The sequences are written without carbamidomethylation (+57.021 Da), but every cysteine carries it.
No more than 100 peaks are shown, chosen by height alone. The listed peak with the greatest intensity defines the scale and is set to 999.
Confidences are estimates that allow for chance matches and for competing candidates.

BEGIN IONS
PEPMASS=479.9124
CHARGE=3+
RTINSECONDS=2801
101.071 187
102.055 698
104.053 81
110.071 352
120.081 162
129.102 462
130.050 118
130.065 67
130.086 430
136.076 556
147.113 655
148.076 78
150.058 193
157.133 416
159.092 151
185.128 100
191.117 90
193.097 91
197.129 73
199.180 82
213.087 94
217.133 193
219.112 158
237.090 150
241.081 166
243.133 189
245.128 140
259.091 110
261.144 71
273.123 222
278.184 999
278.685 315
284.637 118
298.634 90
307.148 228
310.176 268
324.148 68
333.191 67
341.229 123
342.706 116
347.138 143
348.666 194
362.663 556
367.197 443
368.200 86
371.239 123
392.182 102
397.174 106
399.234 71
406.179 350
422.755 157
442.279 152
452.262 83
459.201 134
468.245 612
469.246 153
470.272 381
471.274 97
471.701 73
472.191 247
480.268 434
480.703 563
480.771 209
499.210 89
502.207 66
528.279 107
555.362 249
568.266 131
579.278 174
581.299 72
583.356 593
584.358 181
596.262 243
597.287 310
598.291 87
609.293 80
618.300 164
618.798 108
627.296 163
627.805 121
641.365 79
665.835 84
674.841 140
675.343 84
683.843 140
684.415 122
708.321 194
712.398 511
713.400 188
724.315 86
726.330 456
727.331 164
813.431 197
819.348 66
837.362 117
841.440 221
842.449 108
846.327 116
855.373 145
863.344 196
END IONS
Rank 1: ALRELEEETGYK, 99%
Modifications: none; Matched intensity: 49%; Backbone bonds with an ion: 11 of 11; Protein match: ADP-sugar pyrophosphatase (NUDT5, Q9UKK9); Species: Homo sapiens; Neutral mass: 1436.715 Da; Order not shown by the fragments: none
Peak identities: 102.055 = Imm-E, 129.102 = y1-H2O, 130.086 = y1-NH3, 136.076 = Imm-Y, 147.113 = y1, 157.133 = a2, 185.128 = b2, 310.176 = y2, 341.229 = b3, 367.197 = y3, 368.200 = y3 M+1, 399.234 = internal LRE, 442.279 = a4, 452.262 = b4-H2O, 468.245 = y4, 469.246 = y4 M+1, 470.272 = b4, 471.274 = b4 M+1, 528.279 = internal RELE, 555.362 = a5, 579.278 = y5-H2O, 583.356 = b5, 584.358 = b5 M+1, 597.287 = y5, 598.291 = y5 M+1, 618.300 = y10-H2O²⁺, 618.798 = y10-H2O²⁺ M+1, 674.841 = y11-H2O²⁺, 675.343 = y11-H2O²⁺ M+1, 683.843 = y11²⁺, 708.321 = y6-H2O, 712.398 = b6, 713.400 = b6 M+1, 726.330 = y6, 727.331 = y6 M+1, 837.362 = y7-H2O, 841.440 = b7, 842.449 = b7 M+1, 855.373 = y7

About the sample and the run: The biological source of the sample is Homo sapiens. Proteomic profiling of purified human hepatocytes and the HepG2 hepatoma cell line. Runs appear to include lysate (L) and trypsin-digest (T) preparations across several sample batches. Sample conditions: method: Q Exactive, LC-MS/MS. Precursors were fragmented using HCD.